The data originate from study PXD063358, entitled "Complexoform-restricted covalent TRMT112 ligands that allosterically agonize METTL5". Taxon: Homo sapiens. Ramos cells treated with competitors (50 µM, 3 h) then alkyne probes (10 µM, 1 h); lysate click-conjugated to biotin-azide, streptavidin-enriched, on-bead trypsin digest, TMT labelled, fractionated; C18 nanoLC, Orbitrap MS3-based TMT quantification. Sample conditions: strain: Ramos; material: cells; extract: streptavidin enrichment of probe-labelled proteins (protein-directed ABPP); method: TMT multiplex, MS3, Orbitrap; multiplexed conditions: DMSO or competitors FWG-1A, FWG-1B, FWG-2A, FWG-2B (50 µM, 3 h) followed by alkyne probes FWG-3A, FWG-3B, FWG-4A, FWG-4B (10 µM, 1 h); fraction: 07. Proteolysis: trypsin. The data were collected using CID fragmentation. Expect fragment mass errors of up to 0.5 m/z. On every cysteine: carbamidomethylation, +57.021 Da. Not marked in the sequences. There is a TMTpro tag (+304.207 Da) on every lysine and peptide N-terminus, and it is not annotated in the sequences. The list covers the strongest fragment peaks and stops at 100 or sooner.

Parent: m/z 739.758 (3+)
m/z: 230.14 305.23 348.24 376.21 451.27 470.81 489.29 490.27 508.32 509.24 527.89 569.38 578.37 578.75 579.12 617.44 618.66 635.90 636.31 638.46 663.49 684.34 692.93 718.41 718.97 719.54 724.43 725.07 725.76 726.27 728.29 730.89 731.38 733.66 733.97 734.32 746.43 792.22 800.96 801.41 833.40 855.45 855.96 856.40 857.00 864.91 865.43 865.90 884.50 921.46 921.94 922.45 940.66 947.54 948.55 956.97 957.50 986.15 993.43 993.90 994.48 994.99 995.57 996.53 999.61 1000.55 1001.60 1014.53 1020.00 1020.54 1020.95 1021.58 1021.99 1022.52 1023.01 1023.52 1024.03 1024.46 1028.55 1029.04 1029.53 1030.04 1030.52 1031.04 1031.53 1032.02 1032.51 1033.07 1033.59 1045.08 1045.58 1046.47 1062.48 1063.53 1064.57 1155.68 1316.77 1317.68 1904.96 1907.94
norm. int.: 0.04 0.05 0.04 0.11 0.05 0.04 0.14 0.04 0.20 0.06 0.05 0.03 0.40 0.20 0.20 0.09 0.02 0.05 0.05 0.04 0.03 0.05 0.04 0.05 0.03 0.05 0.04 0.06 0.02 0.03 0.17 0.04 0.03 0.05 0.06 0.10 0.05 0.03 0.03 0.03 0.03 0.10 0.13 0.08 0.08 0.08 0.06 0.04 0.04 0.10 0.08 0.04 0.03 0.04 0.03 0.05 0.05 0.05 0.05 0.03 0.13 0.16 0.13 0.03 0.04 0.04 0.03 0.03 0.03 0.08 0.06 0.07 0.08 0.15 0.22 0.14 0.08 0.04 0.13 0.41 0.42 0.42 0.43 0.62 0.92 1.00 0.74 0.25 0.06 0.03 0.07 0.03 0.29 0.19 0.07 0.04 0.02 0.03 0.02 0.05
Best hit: AIQESNDTNKGK (0.99)
Modifications: only the fixed ones
Chemical formula: C76[13C]21H164N20[15N]6O31
Calculated mass: 2216.2582 Da
Cleavages seen: 11 of 11
What each peak is: 451.27 -> y1, 508.32 -> y2, 940.66 -> y3, 470.81 -> y3++, 527.89 -> y4++, 1155.68 -> y5, 578.37 -> y5++, 635.90 -> y6++, 692.93 -> y7++, 800.96 -> y9++, 864.91 -> y10++, 921.46 -> y11++, 376.21 -> b1, 489.29 -> b2, 617.44 -> b3, 746.43 -> b4, 833.40 -> b5, 947.54 -> b6, 1062.48 -> b7, 855.45 -> b10++, 348.24 -> a1, 728.29 -> b4-H2O or y8-NH3++, 509.24 -> y2 13C, 1063.53 -> b7 13C